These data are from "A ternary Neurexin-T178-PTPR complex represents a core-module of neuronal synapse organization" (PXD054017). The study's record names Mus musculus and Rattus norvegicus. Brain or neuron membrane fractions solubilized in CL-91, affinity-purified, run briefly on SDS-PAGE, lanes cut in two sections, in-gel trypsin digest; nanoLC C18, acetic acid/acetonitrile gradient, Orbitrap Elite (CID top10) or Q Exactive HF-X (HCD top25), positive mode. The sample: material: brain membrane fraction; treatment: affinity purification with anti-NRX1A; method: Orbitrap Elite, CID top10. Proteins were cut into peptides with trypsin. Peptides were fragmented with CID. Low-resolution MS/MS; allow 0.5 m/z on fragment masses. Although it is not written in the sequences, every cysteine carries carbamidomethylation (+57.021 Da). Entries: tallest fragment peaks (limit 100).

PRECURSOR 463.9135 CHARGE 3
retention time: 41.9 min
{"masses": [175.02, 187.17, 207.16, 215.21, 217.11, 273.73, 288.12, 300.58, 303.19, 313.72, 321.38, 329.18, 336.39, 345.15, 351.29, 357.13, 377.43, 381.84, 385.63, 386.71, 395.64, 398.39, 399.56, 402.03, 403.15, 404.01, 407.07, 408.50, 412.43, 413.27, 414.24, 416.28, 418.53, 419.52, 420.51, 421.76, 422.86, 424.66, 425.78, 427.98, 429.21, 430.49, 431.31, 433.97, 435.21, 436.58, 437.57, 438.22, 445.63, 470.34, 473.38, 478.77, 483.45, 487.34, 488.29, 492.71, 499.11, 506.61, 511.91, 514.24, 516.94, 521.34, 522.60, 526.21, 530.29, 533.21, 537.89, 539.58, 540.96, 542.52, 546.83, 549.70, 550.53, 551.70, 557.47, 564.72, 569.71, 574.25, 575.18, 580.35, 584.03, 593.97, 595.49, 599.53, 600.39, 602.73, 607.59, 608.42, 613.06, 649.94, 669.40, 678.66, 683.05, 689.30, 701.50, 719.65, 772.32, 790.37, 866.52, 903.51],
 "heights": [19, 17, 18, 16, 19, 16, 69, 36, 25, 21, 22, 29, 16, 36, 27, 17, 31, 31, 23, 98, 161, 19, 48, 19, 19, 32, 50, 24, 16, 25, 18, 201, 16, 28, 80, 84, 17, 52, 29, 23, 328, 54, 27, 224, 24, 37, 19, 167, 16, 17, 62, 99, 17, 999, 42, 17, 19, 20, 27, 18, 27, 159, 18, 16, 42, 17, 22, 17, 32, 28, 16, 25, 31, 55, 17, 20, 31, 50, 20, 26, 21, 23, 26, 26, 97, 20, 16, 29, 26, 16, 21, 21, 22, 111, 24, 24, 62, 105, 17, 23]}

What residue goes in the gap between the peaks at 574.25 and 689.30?
Taking the difference yields 115.05, in agreement with aspartate (D), residue mass 115.03.

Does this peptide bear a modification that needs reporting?
The answer is no.

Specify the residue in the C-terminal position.
R = arginine.

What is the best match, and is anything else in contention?
CRGVTDTLAQIR, probability 99%

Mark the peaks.
y3 at 416.28, y4 at 487.34, y5 at 600.39, y6 at 701.50, y6++ at 351.29, b5 at 574.25, b6 at 689.30, b6++ at 345.15, b7 at 790.37, b7++ at 395.64, b8 at 903.51, b11++ at 608.42, b7-H2O++ at 386.71, b9-H2O++ at 478.77, y4 isotope at 488.29, b5 isotope at 575.18

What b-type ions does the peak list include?
b5, b6, b7, b8 and b11.

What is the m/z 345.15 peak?
The peak at m/z 345.15 is the ion b6++, which here means the first 6 residues (CRGVTD), charge 2+.